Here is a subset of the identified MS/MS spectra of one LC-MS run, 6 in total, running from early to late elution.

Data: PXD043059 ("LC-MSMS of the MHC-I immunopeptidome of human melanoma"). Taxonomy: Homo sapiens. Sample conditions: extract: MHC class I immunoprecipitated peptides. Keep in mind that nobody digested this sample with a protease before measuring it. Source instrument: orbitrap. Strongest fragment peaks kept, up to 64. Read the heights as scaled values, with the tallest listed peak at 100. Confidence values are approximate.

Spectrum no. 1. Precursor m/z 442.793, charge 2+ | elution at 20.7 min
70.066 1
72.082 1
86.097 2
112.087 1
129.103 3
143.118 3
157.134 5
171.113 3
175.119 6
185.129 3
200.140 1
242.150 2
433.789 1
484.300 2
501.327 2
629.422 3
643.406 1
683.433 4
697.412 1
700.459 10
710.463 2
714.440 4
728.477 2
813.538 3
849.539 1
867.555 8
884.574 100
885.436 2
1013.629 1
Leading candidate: AIAKGIRR, 99%
Peak annotations:
700.46  y6
175.12  y1
157.13  a2
683.43  y6-NH3
629.42  y5
813.54  y7
185.13  b2
710.46  b7
86.10  L/I immonium
484.30  y4-NH3
501.33  y4
112.09  R-NH3 immonium
433.79  precursor-H2O^2+

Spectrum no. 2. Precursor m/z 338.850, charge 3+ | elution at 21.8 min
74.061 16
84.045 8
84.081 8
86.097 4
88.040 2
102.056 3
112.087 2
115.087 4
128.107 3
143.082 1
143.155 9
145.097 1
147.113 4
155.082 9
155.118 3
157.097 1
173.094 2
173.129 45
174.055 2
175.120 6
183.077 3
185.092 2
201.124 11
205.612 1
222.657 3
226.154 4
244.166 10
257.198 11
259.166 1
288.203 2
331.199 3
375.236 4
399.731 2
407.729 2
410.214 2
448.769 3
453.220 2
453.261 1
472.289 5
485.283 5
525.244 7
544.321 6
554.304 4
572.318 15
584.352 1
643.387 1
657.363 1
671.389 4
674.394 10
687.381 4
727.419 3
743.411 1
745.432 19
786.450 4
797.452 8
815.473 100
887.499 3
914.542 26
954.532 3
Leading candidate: EAARDPSLR, 90%
Peak annotations:
84.05  E-H2O immonium
525.24  b5-H2O
175.12  y1
472.29  y4
375.24  y3
86.10  L/I immonium
183.08  b2-H2O
102.06  a1
410.21  b4-H2O
112.09  R-NH3 immonium
407.73  y7^2+
288.20  y2
173.09  a2
88.04  D immonium
205.61  b4-H2O^2+
743.41  y6

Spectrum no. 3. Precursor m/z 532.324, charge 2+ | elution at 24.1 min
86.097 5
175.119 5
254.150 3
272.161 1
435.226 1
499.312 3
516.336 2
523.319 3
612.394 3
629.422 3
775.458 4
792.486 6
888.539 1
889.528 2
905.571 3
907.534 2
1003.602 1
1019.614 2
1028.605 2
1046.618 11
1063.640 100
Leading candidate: GTIYIGKRR, 99%
Peak annotations:
1063.64  precursor
792.49  y6
86.10  L/I immonium
175.12  y1
775.46  y6-NH3
523.32  precursor-H2O^2+
254.15  b3-H2O
905.57  y7
499.31  y4-NH3
629.42  y5
612.39  y5-NH3
889.53  b8
516.34  y4
272.16  b3
888.54  y7-NH3
435.23  b4

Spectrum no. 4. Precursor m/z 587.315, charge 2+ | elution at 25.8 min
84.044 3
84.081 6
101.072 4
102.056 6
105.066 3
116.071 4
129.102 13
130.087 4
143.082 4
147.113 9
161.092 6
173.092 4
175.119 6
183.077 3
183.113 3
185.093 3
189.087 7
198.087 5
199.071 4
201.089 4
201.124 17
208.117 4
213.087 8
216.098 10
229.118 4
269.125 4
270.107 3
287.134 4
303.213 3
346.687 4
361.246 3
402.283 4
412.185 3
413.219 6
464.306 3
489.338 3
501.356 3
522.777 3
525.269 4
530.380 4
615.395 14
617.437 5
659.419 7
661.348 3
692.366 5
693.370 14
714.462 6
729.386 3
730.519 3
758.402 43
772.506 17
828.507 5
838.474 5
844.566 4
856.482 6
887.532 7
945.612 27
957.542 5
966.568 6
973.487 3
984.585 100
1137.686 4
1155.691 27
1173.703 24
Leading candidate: ESENVNVVKR, 90%
Peak annotations:
615.40  y5
189.09  a2
175.12  y1
714.46  y6
102.06  a1
84.08  K-NH3 immonium
828.51  y7
957.54  y8
402.28  y3
199.07  b2-H2O
303.21  y2
501.36  y4
84.04  E-H2O immonium

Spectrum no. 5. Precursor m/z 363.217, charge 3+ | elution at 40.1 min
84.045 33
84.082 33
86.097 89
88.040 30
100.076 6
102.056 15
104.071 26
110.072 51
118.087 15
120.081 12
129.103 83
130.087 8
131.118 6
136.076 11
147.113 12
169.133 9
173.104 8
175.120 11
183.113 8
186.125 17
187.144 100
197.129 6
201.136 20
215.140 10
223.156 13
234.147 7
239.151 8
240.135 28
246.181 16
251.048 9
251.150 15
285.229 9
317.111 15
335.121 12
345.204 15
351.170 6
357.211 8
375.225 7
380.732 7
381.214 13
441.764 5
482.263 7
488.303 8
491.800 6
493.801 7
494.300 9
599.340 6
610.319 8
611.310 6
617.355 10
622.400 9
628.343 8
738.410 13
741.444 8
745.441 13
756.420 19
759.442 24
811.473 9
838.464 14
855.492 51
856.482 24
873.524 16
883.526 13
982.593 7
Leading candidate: TLQKEIEKV, 99%
Peak annotations:
187.14  a2
86.10  L/I immonium
855.49  y7-H2O
84.08  K-NH3 immonium
84.05  E-H2O immonium
856.48  y7-NH3
246.18  y2
102.06  E immonium
118.09  y1
745.44  y6
215.14  b2
617.36  y5
488.30  y4
357.21  b6^2+
375.23  y3
493.80  y8^2+
100.08  y1-H2O
197.13  b2-H2O
599.34  y5-H2O

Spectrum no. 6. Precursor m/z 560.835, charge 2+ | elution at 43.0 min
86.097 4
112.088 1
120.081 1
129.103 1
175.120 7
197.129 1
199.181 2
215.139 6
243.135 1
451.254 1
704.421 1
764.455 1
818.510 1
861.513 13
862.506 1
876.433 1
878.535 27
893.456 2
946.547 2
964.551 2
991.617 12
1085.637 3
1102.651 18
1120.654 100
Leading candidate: ELPSLIHRR, 90%
Peak annotations:
878.54  y7
861.51  y7-NH3
991.62  y8
175.12  y1
215.14  a2
86.10  L/I immonium
946.55  b8
451.25  y3-NH3
704.42  int PSLIHR
112.09  R-NH3 immonium
764.46  y6-NH3
243.14  b2